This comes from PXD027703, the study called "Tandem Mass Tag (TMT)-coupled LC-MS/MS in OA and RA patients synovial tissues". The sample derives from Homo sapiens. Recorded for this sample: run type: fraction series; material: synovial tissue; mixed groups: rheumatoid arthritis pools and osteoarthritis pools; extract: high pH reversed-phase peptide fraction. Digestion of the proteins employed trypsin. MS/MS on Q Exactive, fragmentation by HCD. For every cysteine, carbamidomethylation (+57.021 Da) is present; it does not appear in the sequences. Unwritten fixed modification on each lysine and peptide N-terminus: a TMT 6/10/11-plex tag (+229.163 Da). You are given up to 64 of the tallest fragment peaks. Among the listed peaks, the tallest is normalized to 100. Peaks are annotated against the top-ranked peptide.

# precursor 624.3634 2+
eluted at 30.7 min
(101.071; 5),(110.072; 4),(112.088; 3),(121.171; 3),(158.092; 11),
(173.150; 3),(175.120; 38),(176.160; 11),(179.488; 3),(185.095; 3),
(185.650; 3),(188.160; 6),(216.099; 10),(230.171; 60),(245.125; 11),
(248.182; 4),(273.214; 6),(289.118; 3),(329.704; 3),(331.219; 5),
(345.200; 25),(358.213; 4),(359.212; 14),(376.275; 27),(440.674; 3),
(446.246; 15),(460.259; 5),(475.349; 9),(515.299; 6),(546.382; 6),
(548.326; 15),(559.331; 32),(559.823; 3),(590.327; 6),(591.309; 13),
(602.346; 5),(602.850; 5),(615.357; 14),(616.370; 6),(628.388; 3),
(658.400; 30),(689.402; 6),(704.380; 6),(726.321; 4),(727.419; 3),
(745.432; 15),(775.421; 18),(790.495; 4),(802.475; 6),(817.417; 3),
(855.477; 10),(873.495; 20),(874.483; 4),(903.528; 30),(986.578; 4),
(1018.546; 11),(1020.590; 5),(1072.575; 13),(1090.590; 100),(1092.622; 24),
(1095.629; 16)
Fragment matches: 175.120 [y1 +R], 590.327 [y5], 689.402 [y6 +V], 802.475 [y7 +L], 903.528 [y8 +T], 345.200 [b1 +D], 446.246 [b2 +T], 559.331 [b3 +L], 658.400 [b4 +V], 745.432 [b5 +S], 873.495 [b6 +Q], 986.578 [b7 +L], 158.092 [y1-17], 245.125 [y2-17], 358.213 [y3-17], 727.419 [b5-18], 855.477 [b6-18], 615.357 [p-18^2], 101.071 [imm(Q)], 112.088 [imm(R-17)], 230.171 [cleaved tag]
Proposed sequence: DTLVSQLSR
Conf.: 99%
Also possible: none
PTMs: only the fixed ones | Formula: C50[13C]4H95N14[15N]O18 | Calculated mass: 1246.7084 Da | Precursor error: +3.1 ppm | Share of listed intensity explained: 47% | Measured neutral mass: 1246.712 Da | Order not fixed by the main ion series: none